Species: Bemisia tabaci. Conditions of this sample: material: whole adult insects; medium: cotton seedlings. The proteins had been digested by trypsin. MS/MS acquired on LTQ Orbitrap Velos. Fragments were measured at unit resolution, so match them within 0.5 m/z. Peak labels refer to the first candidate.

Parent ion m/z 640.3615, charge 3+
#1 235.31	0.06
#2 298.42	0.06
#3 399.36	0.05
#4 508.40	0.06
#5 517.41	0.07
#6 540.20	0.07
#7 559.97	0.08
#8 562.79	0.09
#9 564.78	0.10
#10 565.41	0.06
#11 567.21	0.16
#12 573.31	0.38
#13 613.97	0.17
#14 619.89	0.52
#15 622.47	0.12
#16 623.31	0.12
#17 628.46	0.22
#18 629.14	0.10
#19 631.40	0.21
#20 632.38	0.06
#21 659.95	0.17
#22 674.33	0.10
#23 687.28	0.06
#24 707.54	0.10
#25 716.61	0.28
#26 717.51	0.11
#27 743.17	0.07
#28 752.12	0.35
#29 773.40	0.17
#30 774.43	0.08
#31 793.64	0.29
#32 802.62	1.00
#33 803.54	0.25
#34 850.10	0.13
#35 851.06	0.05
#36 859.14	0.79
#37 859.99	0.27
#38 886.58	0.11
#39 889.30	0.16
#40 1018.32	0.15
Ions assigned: 399.36 (b4-18) | 508.40 (b10-18^2+) | 517.41 (b10^2+) | 562.79 (y10^2+) | 564.78 (b11-18^2+) | 622.47 (y11-18^2+) | 623.31 (b12^2+) | 631.40 (y11^2+) | 659.95 (y12^2+) | 674.33 (y6) | 707.54 (y13-18^2+) | 716.61 (y13^2+) | 752.12 (y14^2+) | 773.40 (y7) | 774.43 (y7 M+1) | 793.64 (y15-18^2+) | 802.62 (y15^2+) | 850.10 (y16-18^2+) | 859.14 (y16^2+) | 886.58 (y8)
Candidate peptides:
* TTITAIGHHTIVNTVNVK 0.99
PTMs: none
Matched intensity: 59%
Backbone bonds with an ion: 10 of 17
From protein: non-specific serine/threonine protein kinase (BEMITA_LOCUS13833, A0A9P0AP93)
Protein's organism: Bemisia tabaci
Measured neutral mass: 1918.063 Da
Order taken from the database: H9-T10, N13-K18